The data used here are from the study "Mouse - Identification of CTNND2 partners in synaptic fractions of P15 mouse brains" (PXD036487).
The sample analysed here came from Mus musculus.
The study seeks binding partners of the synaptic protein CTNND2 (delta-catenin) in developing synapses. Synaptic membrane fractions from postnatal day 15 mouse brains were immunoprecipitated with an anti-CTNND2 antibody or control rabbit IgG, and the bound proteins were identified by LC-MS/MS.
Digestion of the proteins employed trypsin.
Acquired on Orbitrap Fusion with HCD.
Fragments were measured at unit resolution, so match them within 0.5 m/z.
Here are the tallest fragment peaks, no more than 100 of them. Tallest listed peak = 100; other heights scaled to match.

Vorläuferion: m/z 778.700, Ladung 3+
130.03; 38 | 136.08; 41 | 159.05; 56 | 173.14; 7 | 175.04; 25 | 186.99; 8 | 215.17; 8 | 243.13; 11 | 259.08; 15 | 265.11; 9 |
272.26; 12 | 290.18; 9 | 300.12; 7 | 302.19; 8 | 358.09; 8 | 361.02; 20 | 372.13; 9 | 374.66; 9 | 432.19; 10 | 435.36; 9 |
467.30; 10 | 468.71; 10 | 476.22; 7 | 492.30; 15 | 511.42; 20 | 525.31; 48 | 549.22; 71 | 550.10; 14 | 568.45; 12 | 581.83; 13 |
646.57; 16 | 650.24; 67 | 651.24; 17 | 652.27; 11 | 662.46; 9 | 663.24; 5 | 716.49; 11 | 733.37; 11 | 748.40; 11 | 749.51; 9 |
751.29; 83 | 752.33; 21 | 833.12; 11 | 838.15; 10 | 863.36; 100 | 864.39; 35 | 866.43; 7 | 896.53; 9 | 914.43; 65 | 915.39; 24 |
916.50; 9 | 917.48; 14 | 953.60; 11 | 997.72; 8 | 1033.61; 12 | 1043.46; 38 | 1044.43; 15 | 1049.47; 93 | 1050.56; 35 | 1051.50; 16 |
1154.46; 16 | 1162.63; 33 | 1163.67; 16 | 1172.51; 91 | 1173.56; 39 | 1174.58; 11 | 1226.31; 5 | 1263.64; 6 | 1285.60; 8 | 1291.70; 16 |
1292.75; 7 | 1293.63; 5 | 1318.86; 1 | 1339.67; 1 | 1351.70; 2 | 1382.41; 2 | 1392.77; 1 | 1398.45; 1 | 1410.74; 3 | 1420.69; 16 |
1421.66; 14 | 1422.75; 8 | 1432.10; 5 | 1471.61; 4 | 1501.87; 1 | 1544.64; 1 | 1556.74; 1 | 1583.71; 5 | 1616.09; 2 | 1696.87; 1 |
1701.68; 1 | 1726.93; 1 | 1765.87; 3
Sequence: FYRAPIDWIEEYTTGMADR - secure
Modified residues: none; Molecular formula: C106H152N26O32S; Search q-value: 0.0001; Protein: Alpha-1,3/1,6-mannosyltransferase ALG2 (Alg2, Q9DBE8); Taxon: Mus musculus; Residues whose order the peaks leave open: F1-R3, A4-I6
Peak annotations: immonium Y at 136.08; immonium W at 159.05; y_1 at 175.04; y_2 at 290.18; y_3 at 361.02; b_6++ at 374.66; b_7++ at 432.19; b_3 at 467.30; y_4 at 492.30; b_8++ at 525.31; y_5 at 549.22; y_5 M+1 at 550.10; b_9++ at 581.83; b_10++ at 646.57; y_6 at 650.24; y_6 M+1 at 651.24; y_7-H2O at 733.37; b_6 at 748.40; y_7 at 751.29; y_7 M+1 at 752.33; b_7 at 863.36; b_7 M+1 at 864.39; y_8 at 914.43; y_8 M+1 at 915.39; y_9 at 1043.46; y_9 M+1 at 1044.43; b_8 at 1049.47; b_8 M+1 at 1050.56; y_10-H2O at 1154.46; b_9 at 1162.63; b_9 M+1 at 1163.67; y_10 at 1172.51; y_10 M+1 at 1173.56; a_10 at 1263.64; y_11 at 1285.60; b_10 at 1291.70; b_10 M+1 at 1292.75; b_11 at 1420.69; b_11 M+1 at 1421.66; y_12 at 1471.61; b_12 at 1583.71